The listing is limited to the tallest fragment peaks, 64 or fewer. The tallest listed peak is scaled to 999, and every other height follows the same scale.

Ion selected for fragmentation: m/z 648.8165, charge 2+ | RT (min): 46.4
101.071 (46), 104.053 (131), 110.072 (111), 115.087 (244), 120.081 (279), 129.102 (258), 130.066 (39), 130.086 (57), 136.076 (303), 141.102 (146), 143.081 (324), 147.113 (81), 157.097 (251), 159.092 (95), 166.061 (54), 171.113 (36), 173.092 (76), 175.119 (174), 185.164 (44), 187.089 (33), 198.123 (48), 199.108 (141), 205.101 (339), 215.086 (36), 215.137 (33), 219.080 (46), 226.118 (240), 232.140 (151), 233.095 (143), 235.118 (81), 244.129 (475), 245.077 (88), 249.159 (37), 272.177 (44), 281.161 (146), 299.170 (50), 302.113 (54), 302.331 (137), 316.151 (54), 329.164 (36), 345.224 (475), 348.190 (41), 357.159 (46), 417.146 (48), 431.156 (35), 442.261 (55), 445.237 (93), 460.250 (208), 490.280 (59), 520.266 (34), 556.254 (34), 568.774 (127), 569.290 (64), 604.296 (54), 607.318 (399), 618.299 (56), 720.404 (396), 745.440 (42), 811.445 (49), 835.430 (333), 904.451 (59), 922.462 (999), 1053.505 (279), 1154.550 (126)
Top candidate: AATMSDLFDLGR
Probability correct: 99%
Theoretical neutral mass: 1295.6180 Da
Mass error: +0.4 ppm
Bonds covered: 10 of 11
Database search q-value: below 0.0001
Source protein: Acyl-CoA synthetase (NDP forming) (QR46_0154, A0A132P0I2)
Position in protein: 275-286
Species: Giardia duodenalis
Neutral mass: 1295.618 Da
Order not shown by the fragments: none
Explained peaks:
m/z 104.053: imm. M
m/z 115.087: a2
m/z 120.081: imm. F
m/z 143.081: b2
m/z 171.113: int(LG)
m/z 173.092: int(AT)
m/z 175.119: y1
m/z 205.101: int(TM-CO)
m/z 215.086: int(TM-H2O)
m/z 219.080: int(MS)
m/z 226.118: b3-H2O
m/z 232.140: y2
m/z 233.095: int(TM)
m/z 244.129: b3
m/z 316.151: int(SDL)
m/z 345.224: y3
m/z 357.159: b4-H2O
m/z 460.250: y4
m/z 568.774: y10-H2O++
m/z 604.296: y11-H2O++
m/z 607.318: y5
m/z 720.404: y6
m/z 835.430: y7
m/z 904.451: y8-H2O
m/z 922.462: y8
m/z 1053.505: y9
m/z 1154.550: y10

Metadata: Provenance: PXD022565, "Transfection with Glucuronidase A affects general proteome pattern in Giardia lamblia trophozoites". Source organism: Giardia duodenalis assemblage B. Enzyme used for proteolysis: trypsin. Mass spectrometer Q Exactive HF, fragmentation HCD.